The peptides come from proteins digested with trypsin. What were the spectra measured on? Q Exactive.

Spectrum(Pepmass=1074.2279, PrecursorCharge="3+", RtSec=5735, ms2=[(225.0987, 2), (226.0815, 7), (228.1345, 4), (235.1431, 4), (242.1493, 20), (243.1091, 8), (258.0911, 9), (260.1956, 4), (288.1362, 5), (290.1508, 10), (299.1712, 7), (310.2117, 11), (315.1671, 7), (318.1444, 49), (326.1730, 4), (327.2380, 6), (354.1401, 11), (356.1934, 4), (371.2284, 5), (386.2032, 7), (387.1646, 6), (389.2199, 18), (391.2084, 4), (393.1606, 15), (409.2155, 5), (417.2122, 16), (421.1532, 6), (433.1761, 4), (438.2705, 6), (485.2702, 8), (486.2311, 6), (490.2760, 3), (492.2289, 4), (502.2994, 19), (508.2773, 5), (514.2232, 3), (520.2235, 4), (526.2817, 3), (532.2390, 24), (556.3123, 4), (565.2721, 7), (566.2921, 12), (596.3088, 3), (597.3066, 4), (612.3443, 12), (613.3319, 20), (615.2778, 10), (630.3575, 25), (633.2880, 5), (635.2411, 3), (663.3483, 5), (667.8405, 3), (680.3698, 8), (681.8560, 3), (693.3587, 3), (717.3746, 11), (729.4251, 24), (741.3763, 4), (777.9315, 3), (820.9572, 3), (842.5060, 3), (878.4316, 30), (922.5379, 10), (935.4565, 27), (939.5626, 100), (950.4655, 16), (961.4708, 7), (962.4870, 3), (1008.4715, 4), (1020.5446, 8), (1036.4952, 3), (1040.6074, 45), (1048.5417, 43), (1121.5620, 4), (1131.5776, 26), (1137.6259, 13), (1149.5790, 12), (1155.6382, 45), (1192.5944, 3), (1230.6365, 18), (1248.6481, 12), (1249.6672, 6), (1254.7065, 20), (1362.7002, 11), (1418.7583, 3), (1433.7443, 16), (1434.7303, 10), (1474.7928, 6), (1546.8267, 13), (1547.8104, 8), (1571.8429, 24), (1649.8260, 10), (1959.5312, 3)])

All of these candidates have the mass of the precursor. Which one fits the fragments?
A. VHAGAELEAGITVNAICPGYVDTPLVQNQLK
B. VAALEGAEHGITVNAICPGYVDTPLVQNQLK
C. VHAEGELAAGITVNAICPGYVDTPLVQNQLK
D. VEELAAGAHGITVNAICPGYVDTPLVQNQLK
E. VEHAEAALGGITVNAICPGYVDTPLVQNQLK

B, that is, VAALEGAEHGITVNAICPGYVDTPLVQNQLK.

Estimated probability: 99%
Fragment matches:
mz,ion
260.20,y2
502.30,y4
630.36,y5
729.43,y6
842.51,y7
939.56,y8
1040.61,y9
1155.64,y10
1254.71,y11
1474.79,y13
1571.84,y14
242.15,b3
612.34,b7
741.38,b8
878.43,b9
935.46,b10
1048.54,b11
1149.58,b12
1248.65,b13
1362.70,b14
681.86,b14 2+
1433.74,b15
717.37,b15 2+
1546.83,b16
1649.83,b17
371.23,y3-NH3
485.27,y4-NH3
613.33,y5-NH3
922.54,y8-NH3
1137.63,y10-H2O
1131.58,b12-H2O
566.29,b12-H2O 2+
1230.64,b13-H2O
1020.54,a11
228.13,internal VQ
243.11,internal QN
258.09,internal CPG
288.14,internal AIC
299.17,internal NAI
310.21,internal PLV
315.17,internal TVN
318.14,internal PGY
356.19,internal NQL
386.20,internal TVNA
417.21,internal PGYV
421.15,internal CPGY
438.27,internal PLVQ
532.24,internal PGYVD
633.29,internal PGYVDT
680.37,internal PLVQNQ